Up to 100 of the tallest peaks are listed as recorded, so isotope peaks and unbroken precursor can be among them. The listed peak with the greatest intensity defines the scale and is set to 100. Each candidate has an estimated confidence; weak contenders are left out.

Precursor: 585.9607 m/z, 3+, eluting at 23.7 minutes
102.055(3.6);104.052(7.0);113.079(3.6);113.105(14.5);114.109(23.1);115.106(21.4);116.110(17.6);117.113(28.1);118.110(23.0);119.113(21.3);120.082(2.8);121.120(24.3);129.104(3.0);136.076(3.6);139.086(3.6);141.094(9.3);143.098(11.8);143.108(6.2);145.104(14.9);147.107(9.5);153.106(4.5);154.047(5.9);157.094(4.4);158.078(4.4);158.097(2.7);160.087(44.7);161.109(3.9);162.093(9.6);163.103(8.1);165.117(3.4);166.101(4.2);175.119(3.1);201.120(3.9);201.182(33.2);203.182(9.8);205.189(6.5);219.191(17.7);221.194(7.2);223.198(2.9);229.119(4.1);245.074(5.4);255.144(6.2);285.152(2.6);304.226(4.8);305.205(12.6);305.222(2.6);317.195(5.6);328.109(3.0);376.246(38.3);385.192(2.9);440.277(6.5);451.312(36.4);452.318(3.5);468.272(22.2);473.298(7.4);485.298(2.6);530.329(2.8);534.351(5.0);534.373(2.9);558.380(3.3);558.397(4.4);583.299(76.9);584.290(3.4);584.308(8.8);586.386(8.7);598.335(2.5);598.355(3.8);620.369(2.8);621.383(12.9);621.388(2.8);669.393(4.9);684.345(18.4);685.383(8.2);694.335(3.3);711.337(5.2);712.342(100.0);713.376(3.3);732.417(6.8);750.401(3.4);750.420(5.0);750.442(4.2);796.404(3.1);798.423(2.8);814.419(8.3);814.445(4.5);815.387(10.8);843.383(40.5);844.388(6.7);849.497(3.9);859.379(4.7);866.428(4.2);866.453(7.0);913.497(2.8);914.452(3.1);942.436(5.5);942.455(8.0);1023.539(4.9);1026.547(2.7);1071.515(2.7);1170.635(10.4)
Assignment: [iTRAQ8plex]-YDEMVESM[Oxidation]K[iTRAQ8plex] (very high, 99%)
Modified residues: an iTRAQ 8-plex tag on the N-terminus, oxidation on M8 and an iTRAQ 8-plex tag on K9; Elemental formula: C61[13C]14H122N16[15N]2O25S2; Precursor error: -4.4 ppm; Share of listed intensity explained: 56%; Bonds covered: 8 of 8; Source protein: 14-3-3 protein epsilon (Ywhae, P62259); Location: 20-28; Protein's organism: Mus musculus; Neutral mass: 1754.860 Da
Matched peaks: 102.055 = immonium E, 104.052 = immonium M, 113.105 = reporter, 114.109 = reporter, 115.106 = reporter, 116.110 = reporter, 117.113 = reporter, 118.110 = reporter, 119.113 = reporter, 121.120 = reporter, 136.076 = immonium Y, 229.119 = VE internal, 245.074 = DE internal, 440.277 = a1+, 451.312 = y1+, 452.318 = y1+ isotope, 468.272 = b1+, 534.351 = y2-CH4SO+, 583.299 = b2+, 598.355 = y2+, 621.383 = y3-CH4SO+, 684.345 = a3+, 685.383 = y3+, 694.335 = b3-H2O+, 712.342 = b3+, 796.404 = y4-H2O+, 814.419 = y4+, 815.387 = a4+, 843.383 = b4+, 844.388 = b4+ isotope, 849.497 = y5-CH4SO+, 913.497 = y5+, 914.452 = a5+, 942.455 = b5+, 1026.547 = y6-H2O+, 1071.515 = b6+

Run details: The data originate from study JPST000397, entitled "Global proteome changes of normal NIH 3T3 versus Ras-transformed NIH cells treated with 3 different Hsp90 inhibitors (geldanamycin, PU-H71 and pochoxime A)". The sample derives from Mus musculus. Conditions of this sample: material: cultured fibroblast cells; time: 24 h treatment; medium: DMEM with 10% fetal bovine serum; mixed in run: normal NIH-3T3 and Ras-transformed NIH-3T3 cells treated with vehicle (DMSO), geldanamycin, PU-H71 or pochoxime A. The protease here was trypsin. Instrument: TripleTOF 5600.